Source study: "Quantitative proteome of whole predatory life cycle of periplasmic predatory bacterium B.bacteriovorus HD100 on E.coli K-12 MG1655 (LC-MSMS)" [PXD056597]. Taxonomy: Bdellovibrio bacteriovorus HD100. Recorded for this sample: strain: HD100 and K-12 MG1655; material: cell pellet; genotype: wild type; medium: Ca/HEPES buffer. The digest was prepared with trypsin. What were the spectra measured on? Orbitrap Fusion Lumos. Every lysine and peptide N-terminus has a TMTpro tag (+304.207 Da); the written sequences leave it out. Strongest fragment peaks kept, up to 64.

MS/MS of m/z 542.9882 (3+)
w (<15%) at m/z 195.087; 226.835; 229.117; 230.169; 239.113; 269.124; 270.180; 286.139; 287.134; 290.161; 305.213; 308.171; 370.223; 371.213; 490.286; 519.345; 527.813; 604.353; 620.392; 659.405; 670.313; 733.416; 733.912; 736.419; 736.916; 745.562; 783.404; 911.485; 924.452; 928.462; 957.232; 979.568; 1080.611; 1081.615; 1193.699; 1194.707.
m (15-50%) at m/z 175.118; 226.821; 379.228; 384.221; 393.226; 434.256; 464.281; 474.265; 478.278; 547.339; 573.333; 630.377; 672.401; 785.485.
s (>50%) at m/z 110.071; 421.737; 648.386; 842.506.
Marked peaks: {"y(1)+ +R": 175.118, "y(4)+ +GIE": 474.265, "y(5)+ +V": 573.333, "y(6)+ +V": 672.401, "y(7)+ +L": 785.485, "y(8)+ +G": 842.506, "y(9)+ +H": 979.568, "y(9)++": 490.286, "y(10)+ +T": 1080.611, "y(11)+ +I": 1193.699, "b(1)+ +E": 434.256, "b(2)+ +I": 547.339, "b(3)+ +T": 648.386, "b(4)++ +H": 393.226, "b(5)++ +G": 421.737, "b(6)++ +L": 478.278, "b(7)++ +V": 527.813, "y(2)-NH3+": 287.134, "b(3)-H2O+": 630.377, "b(4)-H2O++": 384.221, "a(2)+": 519.345, "a(3)+": 620.392, "int. HG": 195.087, "int. TH": 239.113, "int. GLV": 270.180, "int. HGL": 308.171, "immonium H": 110.071, "cleaved tag": 305.213, "y(10)+ 13C": 1081.615, "y(11)+ 13C": 1194.707}
Peptide: EITHGLVVGIER - 99%
Chemical formula: C66[13C]7H124N18[15N]2O21
Calculated mass: 1625.9425 Da
Precursor error: +0.1 ppm
Cleavages seen: 9 of 11
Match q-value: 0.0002
Protein: Putative potassium/proton antiporter (kef, Q6MKW0)
Taxon: Bdellovibrio bacteriovorus
Precursor neutral mass: 1625.943 Da
Stretches of unproven order: G9-E11